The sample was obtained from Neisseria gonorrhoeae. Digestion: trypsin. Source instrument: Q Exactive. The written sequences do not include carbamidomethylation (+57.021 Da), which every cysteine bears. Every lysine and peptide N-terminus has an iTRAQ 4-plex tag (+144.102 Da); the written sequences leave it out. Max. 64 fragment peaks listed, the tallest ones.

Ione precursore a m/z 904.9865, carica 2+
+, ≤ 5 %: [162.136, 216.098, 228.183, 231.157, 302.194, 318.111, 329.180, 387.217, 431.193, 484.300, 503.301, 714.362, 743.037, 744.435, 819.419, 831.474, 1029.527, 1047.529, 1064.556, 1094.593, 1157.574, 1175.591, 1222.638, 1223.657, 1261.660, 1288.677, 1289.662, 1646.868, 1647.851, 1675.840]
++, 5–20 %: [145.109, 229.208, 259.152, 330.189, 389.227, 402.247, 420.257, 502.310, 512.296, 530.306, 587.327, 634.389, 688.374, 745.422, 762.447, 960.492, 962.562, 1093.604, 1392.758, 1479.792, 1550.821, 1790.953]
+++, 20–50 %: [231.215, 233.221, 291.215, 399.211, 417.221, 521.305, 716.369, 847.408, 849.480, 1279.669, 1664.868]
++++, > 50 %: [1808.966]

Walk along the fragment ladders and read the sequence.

In neutral form, the 2+ precursor at m/z 904.9865 has a mass of 1807.958 Da.

y ions read from the C-terminal end; the starting point is water plus a proton (19.018):
y1 291.215: +272.197 = K(+144.10)
y2 420.257: +129.042 = E
y3 521.305: +101.048 = T
y4 634.389: +113.084 = L/I
y5 762.447: +128.058 = Q
y6 849.480: +87.033 = S
y7 962.562: +113.082 = L/I
y8 1093.604: +131.042 = M
y9 1222.638: +129.034 = E
y10 1279.669: +57.031 = G
y11 1392.758: +113.089 = L/I
y12 1479.792: +87.034 = S
y13 1550.821: +71.029 = A
From the last y ion to the whole peptide (MH+): 258.14 = N with the terminal +144.10

We read the b series from the N-terminus, starting from a proton (1.007):
b1 259.152: +258.145 = N with the terminal +144.10
b2 330.189: +71.037 = A
b3 417.221: +87.032 = S
b4 530.306: +113.085 = L/I
b5 587.327: +57.021 = G
b6 716.369: +129.042 = E
b7 847.408: +131.039 = M
b8 960.492: +113.084 = L/I
b9 1047.529: +87.037 = S
b10 1175.591: +128.062 = Q
b11 1288.677: +113.086 = L/I
From the last b ion to the whole peptide (MH+, less water): 502.28 = a gap, not read here

It matches NASLGEMISQLTEK, which is 1807.959 Da by calculation. The mass differences alone cannot distinguish L from I.

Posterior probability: 99%
Marked peaks: 145.109 (intact tag); 216.098 (SQ internal); 231.157 (a(1)); 259.152 (b(1)); 291.215 (y(1)); 302.194 (a(2)); 318.111 (GEM internal); 329.180 (ISQ internal); 330.189 (b(2)); 389.227 (a(3)); 399.211 (b(3)-18); 402.247 (y(2)-18); 417.221 (b(3)); 420.257 (y(2)); 431.193 (LGEM internal); 502.310 (a(4)); 512.296 (b(4)-18); 521.305 (y(3)); 530.306 (b(4)); 587.327 (b(5)); 634.389 (y(4)); 688.374 (a(6)); 716.369 (b(6)); 744.435 (y(5)-18); 745.422 (y(5)-17); 762.447 (y(5)); 819.419 (a(7)); 831.474 (y(6)-18); 847.408 (b(7)); 849.480 (y(6)); 960.492 (b(8)); 962.562 (y(7)); 1047.529 (b(9)); 1093.604 (y(8)); 1157.574 (b(10)-18); 1175.591 (b(10)); 1222.638 (y(9)); 1261.660 (y(10)-18); 1279.669 (y(10)); 1288.677 (b(11)); 1392.758 (y(11)); 1479.792 (y(12)); 1550.821 (y(13)); 1808.966 (prec)